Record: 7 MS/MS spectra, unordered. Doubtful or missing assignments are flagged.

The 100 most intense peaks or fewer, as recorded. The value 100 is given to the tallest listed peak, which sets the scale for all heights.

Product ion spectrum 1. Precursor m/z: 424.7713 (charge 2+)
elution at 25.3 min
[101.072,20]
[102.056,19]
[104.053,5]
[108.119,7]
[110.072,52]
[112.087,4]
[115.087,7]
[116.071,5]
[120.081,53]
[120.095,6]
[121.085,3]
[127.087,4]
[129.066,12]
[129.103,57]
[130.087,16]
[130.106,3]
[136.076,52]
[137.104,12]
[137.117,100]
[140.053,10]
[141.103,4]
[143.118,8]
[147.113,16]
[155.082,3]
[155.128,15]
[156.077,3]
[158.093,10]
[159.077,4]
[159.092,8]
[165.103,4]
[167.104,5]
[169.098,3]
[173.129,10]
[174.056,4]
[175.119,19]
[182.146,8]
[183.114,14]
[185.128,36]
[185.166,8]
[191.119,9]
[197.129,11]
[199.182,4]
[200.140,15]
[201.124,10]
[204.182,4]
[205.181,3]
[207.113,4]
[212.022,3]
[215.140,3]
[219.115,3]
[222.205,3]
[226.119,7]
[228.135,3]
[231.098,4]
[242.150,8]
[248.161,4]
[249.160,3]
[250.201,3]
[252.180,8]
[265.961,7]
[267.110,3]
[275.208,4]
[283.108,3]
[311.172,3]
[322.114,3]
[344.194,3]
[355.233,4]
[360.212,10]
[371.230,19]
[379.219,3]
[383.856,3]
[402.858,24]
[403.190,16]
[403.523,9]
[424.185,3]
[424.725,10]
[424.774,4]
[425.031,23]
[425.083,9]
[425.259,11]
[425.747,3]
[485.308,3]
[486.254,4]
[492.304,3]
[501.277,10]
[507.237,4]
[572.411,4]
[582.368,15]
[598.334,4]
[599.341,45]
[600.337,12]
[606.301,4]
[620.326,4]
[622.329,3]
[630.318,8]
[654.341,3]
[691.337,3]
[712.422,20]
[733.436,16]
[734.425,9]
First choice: K[Label:13C(6)15N(2)]IIDSVR[Label:13C(6)15N(4)]
Posterior probability: 75%
Alternatives: anything else, 25%
Assigned peaks:
599.341: y5
185.128: y1
712.422: y6
371.230: y3
424.774: precursor++
486.254: y4
250.201: b2
222.205: a2

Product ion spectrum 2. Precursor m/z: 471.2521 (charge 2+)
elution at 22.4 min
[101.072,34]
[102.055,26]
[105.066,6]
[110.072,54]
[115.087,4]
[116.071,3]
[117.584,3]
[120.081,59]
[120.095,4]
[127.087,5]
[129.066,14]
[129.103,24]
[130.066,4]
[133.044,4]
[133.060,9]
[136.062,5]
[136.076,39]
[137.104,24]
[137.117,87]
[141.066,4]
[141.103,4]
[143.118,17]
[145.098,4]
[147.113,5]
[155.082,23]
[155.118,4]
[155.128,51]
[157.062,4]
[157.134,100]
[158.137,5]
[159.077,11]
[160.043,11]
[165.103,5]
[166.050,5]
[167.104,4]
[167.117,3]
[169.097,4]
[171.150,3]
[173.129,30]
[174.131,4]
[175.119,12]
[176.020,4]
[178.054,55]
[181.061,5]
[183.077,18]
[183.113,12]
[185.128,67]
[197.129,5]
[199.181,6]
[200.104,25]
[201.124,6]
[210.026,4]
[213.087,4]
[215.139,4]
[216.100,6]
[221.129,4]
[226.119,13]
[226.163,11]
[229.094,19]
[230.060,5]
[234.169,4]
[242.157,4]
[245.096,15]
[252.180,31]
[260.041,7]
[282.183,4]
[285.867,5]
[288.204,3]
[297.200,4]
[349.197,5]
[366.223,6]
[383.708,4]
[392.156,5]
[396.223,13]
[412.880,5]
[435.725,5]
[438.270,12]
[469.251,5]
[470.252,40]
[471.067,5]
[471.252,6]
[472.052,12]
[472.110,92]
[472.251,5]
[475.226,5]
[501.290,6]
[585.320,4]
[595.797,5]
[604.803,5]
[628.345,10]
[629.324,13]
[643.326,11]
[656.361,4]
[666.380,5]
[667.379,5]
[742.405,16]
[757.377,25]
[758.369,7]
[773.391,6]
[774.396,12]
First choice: AINNYNPK[Label:13C(6)15N(2)]
Posterior probability: 99%
Modifications: a heavy SILAC label on K8; Error: +4.1 ppm
Assigned peaks:
157.134: a2
137.117: y1-H2O
185.128: b2
155.128: y1
136.076: imm(Y)
252.180: y2
757.377: y6
643.326: y5
366.223: y3
471.252: precursor++
435.725: y7++
392.156: internal-NNY
349.197: y3-NH3
158.137: a2 13C
234.169: y2-H2O
167.117: b2-H2O

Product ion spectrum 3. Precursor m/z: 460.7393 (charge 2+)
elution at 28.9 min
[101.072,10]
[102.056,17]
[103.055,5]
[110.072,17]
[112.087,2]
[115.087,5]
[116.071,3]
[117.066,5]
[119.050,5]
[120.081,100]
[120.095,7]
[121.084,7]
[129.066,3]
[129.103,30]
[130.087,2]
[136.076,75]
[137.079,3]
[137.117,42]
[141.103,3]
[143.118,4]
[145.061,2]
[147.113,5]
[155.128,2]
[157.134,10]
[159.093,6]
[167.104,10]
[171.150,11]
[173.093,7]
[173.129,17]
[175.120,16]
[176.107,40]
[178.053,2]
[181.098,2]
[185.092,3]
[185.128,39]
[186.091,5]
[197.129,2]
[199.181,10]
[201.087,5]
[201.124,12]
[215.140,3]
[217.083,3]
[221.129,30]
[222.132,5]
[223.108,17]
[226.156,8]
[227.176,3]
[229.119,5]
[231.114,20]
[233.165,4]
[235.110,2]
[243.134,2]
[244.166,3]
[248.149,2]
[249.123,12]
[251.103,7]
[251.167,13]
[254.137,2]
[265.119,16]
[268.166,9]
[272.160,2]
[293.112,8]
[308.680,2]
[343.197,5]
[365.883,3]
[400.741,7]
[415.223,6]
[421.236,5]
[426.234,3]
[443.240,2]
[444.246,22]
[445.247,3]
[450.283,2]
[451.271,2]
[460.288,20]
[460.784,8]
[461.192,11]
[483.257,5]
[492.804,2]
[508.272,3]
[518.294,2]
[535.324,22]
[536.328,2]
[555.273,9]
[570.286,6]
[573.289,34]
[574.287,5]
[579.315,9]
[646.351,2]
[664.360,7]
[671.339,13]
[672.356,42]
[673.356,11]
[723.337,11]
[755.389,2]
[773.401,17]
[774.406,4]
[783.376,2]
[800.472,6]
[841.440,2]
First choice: FTVETASR[Label:13C(6)15N(4)]
Posterior probability: 99%
Modifications: a heavy SILAC label on R8; Error: +0.2 ppm
Assigned peaks:
120.081: imm(F)
672.356: y6
185.128: y1
573.289: y5
221.129: a2
444.246: y4
231.114: b2-H2O
773.401: y7
102.056: imm(E)
249.123: b2
673.356: y6 13C
555.273: y5-H2O
121.084: imm(F) 13C
222.132: a2 13C
343.197: y3
574.287: y5 13C
774.406: y7 13C
426.234: y4-H2O
445.247: y4 13C
755.389: y7-H2O
272.160: y2

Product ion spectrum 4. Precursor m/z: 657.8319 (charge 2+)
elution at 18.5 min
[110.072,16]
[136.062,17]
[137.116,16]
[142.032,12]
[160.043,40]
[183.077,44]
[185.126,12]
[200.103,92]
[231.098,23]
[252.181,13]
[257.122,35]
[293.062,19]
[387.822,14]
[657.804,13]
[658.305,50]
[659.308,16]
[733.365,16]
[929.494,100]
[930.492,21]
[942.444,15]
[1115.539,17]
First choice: AQGEPVAGHESPK[Label:13C(6)15N(2)]
Posterior probability: 90%
Modifications: a heavy SILAC label on K13; Error: +2.8 ppm
Assigned peaks:
929.494: y9
200.103: b2
183.077: b2-NH3
257.122: b3
930.492: y9 13C
1115.539: y11
733.365: y7
110.072: imm(H)
137.116: y1-H2O
252.181: y2

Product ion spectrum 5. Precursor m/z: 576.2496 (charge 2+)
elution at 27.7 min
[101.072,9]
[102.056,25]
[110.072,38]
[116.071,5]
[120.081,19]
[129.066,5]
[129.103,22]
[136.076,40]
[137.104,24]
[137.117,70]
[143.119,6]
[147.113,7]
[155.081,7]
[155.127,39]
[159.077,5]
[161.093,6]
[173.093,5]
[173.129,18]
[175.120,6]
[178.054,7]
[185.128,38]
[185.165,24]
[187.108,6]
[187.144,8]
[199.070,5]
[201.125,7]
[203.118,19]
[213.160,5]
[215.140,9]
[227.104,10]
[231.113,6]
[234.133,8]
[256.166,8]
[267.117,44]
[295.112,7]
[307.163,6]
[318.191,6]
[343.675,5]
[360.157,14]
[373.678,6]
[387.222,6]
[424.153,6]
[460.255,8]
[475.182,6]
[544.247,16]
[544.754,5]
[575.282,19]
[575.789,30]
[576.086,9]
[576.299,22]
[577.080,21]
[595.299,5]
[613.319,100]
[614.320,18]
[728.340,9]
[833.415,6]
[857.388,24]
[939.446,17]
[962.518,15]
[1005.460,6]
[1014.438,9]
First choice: M[Oxidation]FEDPETTR[Label:13C(6)15N(4)]
Posterior probability: 98%
Modifications: oxidation on M1 and a heavy SILAC label on R9; Error: +0.6 ppm
Assigned peaks:
613.319: y5
267.117: a2
185.128: y1
102.056: imm(E)
857.388: y7
120.081: imm(F)
614.320: y5 13C
544.247: precursor-CH4SO++
360.157: b3-CH4SO
728.340: y6
295.112: b2
424.153: b3
387.222: y3
231.113: b2-CH4SO
307.163: y5++
475.182: b4-CH4SO

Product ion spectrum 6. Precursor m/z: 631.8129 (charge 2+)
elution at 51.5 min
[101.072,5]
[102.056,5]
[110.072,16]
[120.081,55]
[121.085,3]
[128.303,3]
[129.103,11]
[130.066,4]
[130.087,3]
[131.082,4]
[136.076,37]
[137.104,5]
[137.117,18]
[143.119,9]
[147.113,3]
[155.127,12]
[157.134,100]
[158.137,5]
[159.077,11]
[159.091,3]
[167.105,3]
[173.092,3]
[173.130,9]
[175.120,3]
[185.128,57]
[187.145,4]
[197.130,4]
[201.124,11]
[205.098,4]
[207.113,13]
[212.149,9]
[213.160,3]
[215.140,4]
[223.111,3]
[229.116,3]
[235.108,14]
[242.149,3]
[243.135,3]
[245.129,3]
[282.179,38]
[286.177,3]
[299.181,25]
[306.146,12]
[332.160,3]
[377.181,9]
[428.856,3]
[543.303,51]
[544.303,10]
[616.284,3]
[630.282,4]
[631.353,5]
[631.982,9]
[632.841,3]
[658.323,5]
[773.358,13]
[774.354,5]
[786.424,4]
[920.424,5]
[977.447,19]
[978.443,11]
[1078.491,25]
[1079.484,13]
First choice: AITGFDDPFSGK[Label:13C(6)15N(2)]
Posterior probability: 99%
Modifications: a heavy SILAC label on K12; Error: +3.3 ppm
Assigned peaks:
157.134: a2
185.128: b2
120.081: imm(F)
543.303: y5
299.181: y3
1078.491: y10
977.447: y9
137.117: y1-H2O
235.108: internal-FS
773.358: y7
207.113: internal-FS-CO
306.146: internal-TGF
155.127: y1
978.443: y9 13C
159.077: internal-TG
544.303: y5 13C
212.149: y2
658.323: y6
920.424: y8
158.137: a2 13C
187.145: internal-IT-CO
197.130: internal-IT-H2O
205.098: internal-GF
215.140: internal-IT
131.082: internal-TG-CO
332.160: internal-PFS
286.177: b3
121.085: imm(F) 13C
245.129: internal-PF

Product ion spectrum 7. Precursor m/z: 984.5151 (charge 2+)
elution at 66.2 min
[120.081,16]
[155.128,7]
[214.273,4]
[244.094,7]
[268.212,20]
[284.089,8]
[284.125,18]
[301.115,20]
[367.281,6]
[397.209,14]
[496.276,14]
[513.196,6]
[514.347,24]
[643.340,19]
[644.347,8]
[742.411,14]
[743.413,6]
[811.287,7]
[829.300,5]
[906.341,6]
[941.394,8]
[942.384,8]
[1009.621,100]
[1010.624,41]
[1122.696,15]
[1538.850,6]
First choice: EGDQTSNNIPADIVFVLK[Label:13C(6)15N(2)]
Posterior probability: 90%
Modifications: a heavy SILAC label on K18; Error: +3.3 ppm
Assigned peaks:
1009.621: y9
1010.624: y9 13C
514.347: y4
268.212: y2
301.115: internal-GDQ
284.125: internal-PAD
120.081: imm(F)
1122.696: y10
496.276: internal-PADIV
397.209: internal-IPAD
941.394: b9-H2O
284.089: b3-H2O
942.384: b9-NH3
155.128: y1
244.094: internal-DQ
1538.850: y14
367.281: y3
513.196: b5-H2O
829.300: b8-NH3

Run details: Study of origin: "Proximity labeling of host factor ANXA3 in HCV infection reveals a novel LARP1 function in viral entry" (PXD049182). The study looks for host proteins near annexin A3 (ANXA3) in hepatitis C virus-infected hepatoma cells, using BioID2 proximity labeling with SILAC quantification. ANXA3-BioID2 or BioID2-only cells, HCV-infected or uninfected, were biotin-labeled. Sample conditions: organism: Homo sapiens; hepatitis C virus; strain: Huh7.5; material: cell lysate streptavidin pull-down; extract: biotinylated proteins, streptavidin enrichment, in-gel trypsin digest. The digest was prepared with trypsin. Instrument: Q Exactive (fragmentation by HCD).